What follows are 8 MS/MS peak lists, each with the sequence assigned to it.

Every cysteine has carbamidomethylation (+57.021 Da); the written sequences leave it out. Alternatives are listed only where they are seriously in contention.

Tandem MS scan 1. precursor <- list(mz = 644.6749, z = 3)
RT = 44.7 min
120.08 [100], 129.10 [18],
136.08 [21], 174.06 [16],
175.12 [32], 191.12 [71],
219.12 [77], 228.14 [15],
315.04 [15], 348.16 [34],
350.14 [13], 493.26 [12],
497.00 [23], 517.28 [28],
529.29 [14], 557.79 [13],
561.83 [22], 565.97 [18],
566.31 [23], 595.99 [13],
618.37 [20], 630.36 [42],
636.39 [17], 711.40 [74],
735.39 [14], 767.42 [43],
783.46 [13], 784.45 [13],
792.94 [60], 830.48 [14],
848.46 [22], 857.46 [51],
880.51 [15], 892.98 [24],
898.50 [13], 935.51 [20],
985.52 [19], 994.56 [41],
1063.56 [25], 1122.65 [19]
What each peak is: Imm-F (120.08) | Imm-Y (136.08) | y1 (175.12) | a2 (191.12) | b2 (219.12) | internal-NI (228.14) | b3 (348.16) | internal-EYG (350.14) | y4 (517.28) | y9++ (561.83) | y10++ (618.37) | y5 (630.36) | y12++ (711.40) | y6 (767.42) | y13++ (792.94) | y14-H2O++ (848.46) | y14++ (857.46) | y7 (880.51) | y15++ (892.98) | y8 (994.56) | y9 (1122.65)
Leading candidate: FAEYGEIKNIHLNLDR (99%)

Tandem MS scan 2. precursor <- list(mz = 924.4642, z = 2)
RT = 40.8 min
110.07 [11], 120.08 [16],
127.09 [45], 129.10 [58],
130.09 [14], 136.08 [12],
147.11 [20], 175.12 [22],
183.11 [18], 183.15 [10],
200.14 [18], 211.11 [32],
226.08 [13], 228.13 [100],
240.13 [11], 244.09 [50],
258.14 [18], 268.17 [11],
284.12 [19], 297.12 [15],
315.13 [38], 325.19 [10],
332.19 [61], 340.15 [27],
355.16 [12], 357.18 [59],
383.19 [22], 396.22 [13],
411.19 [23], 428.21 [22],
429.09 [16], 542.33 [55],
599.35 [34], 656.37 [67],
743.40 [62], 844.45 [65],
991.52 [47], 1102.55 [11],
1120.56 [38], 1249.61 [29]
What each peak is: Imm-F (120.08) | y1-H2O (129.10) | y1-NH3 (130.09) | y1 (147.11) | a2 (200.14) | b2-NH3 (211.11) | internal-NE-H2O (226.08) | b2 (228.13) | internal-NE (244.09) | y2-NH3 (258.14) | internal-GPL (268.17) | internal-NEA-H2O (297.12) | internal-NEA (315.13) | internal-GGPL (325.19) | y3 (332.19) | b3-NH3 (340.15) | b3 (357.18) | internal-PLGQ (396.22) | b4-NH3 (411.19) | b4 (428.21) | y5 (542.33) | y6 (599.35) | y7 (656.37) | y8 (743.40) | y9 (844.45) | y10 (991.52) | y11-H2O (1102.55) | y11 (1120.56) | y12 (1249.61)
Leading candidate: LNEAK(+43.01)EEFTSGGPLGQK (99%)

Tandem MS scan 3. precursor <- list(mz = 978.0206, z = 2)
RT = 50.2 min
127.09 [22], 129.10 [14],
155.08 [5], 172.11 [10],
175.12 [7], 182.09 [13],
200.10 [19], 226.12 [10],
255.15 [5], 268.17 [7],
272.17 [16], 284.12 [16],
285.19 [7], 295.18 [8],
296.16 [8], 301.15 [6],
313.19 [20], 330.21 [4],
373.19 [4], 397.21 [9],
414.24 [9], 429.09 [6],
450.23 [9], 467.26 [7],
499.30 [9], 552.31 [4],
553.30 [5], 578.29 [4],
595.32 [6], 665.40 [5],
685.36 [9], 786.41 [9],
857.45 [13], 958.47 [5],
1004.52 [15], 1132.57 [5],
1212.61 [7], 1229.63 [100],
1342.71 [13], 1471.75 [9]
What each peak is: a2 (172.11) | y1 (175.12) | b2-H2O (182.09) | b2 (200.10) | internal-PQ (226.12) | y2-NH3 (255.15) | y2 (272.17) | a3 (285.19) | b3-H2O (295.18) | b3-NH3 (296.16) | internal-K(+43.01)E (301.15) | b3 (313.19) | internal-PQF (373.19) | internal-IK(+43.01)E (414.24) | b4-NH3 (467.26) | y4 (499.30) | b5-H2O (595.32) | y6 (685.36) | y7 (786.41) | y8 (857.45) | y9 (1004.52) | y10 (1132.57) | y11-NH3 (1212.61) | y11 (1229.63) | y12 (1342.71) | y13 (1471.75)
Leading candidate: QAIK(+43.01)ELPQFATGENLPR (99%)

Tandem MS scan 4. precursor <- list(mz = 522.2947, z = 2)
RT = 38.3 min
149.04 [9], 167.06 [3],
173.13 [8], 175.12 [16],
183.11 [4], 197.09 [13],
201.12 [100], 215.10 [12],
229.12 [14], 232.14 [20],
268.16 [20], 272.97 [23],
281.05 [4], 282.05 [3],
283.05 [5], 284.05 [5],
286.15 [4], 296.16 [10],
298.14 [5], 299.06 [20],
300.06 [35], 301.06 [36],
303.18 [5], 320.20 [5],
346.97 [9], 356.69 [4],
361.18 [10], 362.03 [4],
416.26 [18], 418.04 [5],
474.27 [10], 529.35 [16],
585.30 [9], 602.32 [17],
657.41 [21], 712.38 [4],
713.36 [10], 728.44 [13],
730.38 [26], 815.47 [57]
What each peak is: y1 (175.12) | a2 (201.12) | b2 (229.12) | y2-NH3 (286.15) | b3-H2O (298.14) | y2 (303.18) | y3 (416.26) | y4 (529.35) | y5 (657.41) | y6 (728.44) | y7 (815.47)
Leading candidate: DISAQIIQR (99%)

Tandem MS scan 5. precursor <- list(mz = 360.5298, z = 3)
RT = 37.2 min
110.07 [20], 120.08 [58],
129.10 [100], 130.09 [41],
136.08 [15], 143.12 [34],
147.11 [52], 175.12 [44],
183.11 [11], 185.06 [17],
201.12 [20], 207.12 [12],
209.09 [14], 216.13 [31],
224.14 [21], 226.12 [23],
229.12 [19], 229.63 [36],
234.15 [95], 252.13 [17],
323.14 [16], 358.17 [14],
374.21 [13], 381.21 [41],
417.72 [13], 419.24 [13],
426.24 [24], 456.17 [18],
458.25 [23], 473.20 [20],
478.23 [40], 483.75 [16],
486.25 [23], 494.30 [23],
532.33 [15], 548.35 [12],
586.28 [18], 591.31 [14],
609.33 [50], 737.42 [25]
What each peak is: Imm-F (120.08) | y1-H2O (129.10) | y1-NH3 (130.09) | y1 (147.11) | a2 (201.12) | y2-H2O (216.13) | b2 (229.12) | y2 (234.15) | internal-DNK (358.17) | y3 (381.21) | y7-NH3++ (417.72) | y7++ (426.24) | internal-DNKD (473.20) | y8++ (483.75) | y4 (494.30) | b5 (586.28) | y5-H2O (591.31) | y5 (609.33) | y6 (737.42)
Leading candidate: LDNKDLFSK (99%)

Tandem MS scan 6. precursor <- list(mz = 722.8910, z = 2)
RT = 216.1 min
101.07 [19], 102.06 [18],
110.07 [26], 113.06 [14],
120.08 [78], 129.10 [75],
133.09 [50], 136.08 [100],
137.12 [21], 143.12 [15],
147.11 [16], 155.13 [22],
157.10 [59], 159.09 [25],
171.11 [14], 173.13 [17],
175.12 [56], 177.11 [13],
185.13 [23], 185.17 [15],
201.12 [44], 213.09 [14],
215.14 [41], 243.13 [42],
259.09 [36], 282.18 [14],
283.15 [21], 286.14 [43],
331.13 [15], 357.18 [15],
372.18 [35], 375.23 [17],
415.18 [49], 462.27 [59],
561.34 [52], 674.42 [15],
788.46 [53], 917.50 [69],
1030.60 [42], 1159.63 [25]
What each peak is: Imm-E (102.06) | a1 (129.10) | b1 (157.10) | internal-SL-CO (173.13) | y1 (175.12) | internal-SL (201.12) | internal-EL-CO (215.14) | internal-EL (243.13) | internal-EE (259.09) | b2 (286.14) | internal-LEN (357.18) | internal-EEL (372.18) | y3 (375.23) | b3 (415.18) | y4 (462.27) | y5 (561.34) | y6 (674.42) | y7 (788.46) | y8 (917.50) | y9 (1030.60) | y10 (1159.63)
Leading candidate: (+43.01)-LEELENLVSSLR (99%)

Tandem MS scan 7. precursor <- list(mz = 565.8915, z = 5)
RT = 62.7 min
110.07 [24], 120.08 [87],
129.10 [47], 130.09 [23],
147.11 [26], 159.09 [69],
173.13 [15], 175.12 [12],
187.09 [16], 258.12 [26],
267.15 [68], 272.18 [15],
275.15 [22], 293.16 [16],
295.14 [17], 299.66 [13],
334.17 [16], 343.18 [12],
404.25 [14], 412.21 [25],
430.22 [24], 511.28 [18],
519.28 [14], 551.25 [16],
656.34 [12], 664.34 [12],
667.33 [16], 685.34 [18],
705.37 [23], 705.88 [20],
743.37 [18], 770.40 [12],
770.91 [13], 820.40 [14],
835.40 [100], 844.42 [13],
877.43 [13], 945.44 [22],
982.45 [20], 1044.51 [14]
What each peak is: Imm-H (110.07) | y1-H2O (129.10) | y1-NH3 (130.09) | y1 (147.11) | Imm-W (159.09) | b2-H2O (275.15) | b2 (293.16) | b5-H2O++ (299.66) | b6-H2O++ (343.18) | y4 (404.25) | b3-H2O (412.21) | b3 (430.22) | b4-H2O (511.28) | y5 (519.28) | y6 (656.34) | b6-H2O (685.34) | y7 (743.37) | y15++ (820.40) | y8 (844.42)
Leading candidate: (+42.01)-LHHVSSLAWLDEHTLVTTSHDASVK (90%)

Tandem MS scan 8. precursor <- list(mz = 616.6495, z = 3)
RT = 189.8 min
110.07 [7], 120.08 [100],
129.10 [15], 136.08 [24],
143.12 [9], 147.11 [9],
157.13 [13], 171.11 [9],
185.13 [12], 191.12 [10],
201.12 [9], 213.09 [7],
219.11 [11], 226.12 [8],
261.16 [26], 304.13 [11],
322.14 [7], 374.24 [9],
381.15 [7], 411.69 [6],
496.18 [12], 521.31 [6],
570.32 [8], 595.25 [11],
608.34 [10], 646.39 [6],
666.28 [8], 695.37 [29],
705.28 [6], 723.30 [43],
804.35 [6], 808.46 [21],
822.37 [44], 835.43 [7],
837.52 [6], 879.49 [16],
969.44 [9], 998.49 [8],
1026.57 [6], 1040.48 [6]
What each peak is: Imm-H (110.07) | Imm-F (120.08) | y1-H2O (129.10) | internal-VA-CO (143.12) | y1 (147.11) | internal-AL-CO (157.13) | internal-VA (171.11) | internal-AL (185.13) | internal-FA-CO (191.12) | internal-LS (201.12) | internal-FA (219.11) | y2 (261.16) | internal-SSF-H2O (304.13) | internal-SSF (322.14) | y3 (374.24) | b3 (381.15) | b8++ (411.69) | b4 (496.18) | y4 (521.31) | b5 (595.25) | y5 (608.34) | b6 (666.28) | y6 (695.37) | b7 (723.30) | y7 (808.46) | b8 (822.37) | y8 (879.49) | b9 (969.44) | y9 (1026.57) | b10 (1040.48)
Leading candidate: N(+0.98)HQDVAGVFALSSFLNK (90%) or NHQ(+0.98)DVAGVFALSSFLNK (5%)

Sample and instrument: The sample derives from Homo sapiens. Digestion: trypsin. Spectra were acquired by HCD fragmentation.